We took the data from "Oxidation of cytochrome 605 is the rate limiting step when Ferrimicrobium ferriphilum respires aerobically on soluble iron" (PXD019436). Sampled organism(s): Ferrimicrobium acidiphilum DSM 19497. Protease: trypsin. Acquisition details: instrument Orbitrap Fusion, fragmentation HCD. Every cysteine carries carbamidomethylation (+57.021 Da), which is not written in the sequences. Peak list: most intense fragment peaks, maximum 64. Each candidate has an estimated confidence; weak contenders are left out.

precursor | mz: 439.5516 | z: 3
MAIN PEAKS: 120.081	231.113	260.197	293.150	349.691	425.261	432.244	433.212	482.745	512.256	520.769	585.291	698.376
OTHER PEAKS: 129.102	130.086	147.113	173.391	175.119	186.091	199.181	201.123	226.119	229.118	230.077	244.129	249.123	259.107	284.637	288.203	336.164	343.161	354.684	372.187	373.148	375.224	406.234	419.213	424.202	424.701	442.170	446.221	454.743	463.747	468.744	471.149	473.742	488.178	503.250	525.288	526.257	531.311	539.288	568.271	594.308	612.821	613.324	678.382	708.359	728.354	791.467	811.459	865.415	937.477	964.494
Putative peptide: EFNDLICHLR
Probability correct: 0.99
PTMs: only the fixed ones; Molecular formula: C57H89N17O17S; Calculated mass: 1315.6343 Da; Matched intensity: 53%; Cleavages seen: 9 of 9; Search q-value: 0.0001; Protein match: Benzoyl-CoA-dihydrodiol lyase (boxC, A0A0D8FXP5); Organism: Ferrimicrobium acidiphilum; Neutral mass: 1315.633 Da
Marked peaks:
120.081	imm(F)
175.119	y1
201.123	DL-CO internal
229.118	DL internal
230.077	ND internal
249.123	a2
259.107	b2-H2O
284.637	y4-NH3 2+
288.203	y2
293.150	y4 2+
343.161	NDL internal
349.691	y5 2+
373.148	b3-H2O
406.234	y6 2+
425.261	y3
454.743	y7-H2O 2+
463.747	y7 2+
488.178	b4-H2O
512.256	y8-NH3 2+
520.769	y8 2+
568.271	y4-NH3
585.291	y4
594.308	y9 2+
698.376	y5
811.459	y6